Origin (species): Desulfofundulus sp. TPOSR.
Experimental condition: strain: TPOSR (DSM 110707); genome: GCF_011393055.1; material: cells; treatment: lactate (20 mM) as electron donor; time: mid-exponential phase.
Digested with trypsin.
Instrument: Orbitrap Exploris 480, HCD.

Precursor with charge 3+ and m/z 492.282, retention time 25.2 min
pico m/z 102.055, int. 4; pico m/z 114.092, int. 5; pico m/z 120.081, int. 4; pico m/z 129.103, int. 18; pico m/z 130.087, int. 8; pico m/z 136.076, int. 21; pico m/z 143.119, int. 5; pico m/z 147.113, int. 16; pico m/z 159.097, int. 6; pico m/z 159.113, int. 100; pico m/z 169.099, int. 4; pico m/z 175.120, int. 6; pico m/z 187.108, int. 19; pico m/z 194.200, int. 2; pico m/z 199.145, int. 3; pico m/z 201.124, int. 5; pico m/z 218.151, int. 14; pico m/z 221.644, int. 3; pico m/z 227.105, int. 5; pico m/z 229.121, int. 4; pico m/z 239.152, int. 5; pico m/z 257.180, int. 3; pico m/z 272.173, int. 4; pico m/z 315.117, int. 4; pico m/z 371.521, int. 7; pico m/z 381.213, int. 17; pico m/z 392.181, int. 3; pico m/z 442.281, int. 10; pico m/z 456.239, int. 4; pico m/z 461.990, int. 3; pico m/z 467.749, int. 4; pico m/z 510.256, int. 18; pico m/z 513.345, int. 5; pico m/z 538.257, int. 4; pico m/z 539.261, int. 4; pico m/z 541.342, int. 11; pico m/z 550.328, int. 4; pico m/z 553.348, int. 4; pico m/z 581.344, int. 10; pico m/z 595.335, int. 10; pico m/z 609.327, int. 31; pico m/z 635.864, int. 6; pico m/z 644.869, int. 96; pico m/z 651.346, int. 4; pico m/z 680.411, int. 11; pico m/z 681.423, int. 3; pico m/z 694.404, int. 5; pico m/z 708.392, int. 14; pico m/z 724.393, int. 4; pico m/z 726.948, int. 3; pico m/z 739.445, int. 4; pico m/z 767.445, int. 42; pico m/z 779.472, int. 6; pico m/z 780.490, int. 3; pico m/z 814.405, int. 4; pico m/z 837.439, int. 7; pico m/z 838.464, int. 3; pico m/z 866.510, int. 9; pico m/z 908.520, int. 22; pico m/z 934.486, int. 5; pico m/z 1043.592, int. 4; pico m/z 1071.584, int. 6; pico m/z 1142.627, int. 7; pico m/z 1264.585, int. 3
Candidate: SVVRVPEVVEYAK
Reliability: 0.99
Calculated monoisotopic mass: 1473.8191 Da
Share of listed intensity explained: 75%
Cleavages seen: 12 of 12
Identified fragments: 147.113 y1, 218.151 y2, 381.213 y3, 510.256 y4, 609.327 y5, 708.392 y6, 837.439 y7, 934.486 y8, 467.749 y8++, 595.335 y10++, 644.869 y11++, 694.404 y12++, 187.108 b2, 442.281 b4, 221.644 b4++, 541.342 b5, 767.445 b7, 866.510 b8, 129.103 y1-H2O, 130.087 y1-NH3, 201.124 y2-NH3, 635.864 y11-H2O++, 169.099 b2-H2O, 159.113 a2, 739.445 a7, 199.145 internal VV, 227.105 internal PE, 229.121 internal EV, 392.181 internal VEY, 102.055 immonium E, 136.076 immonium Y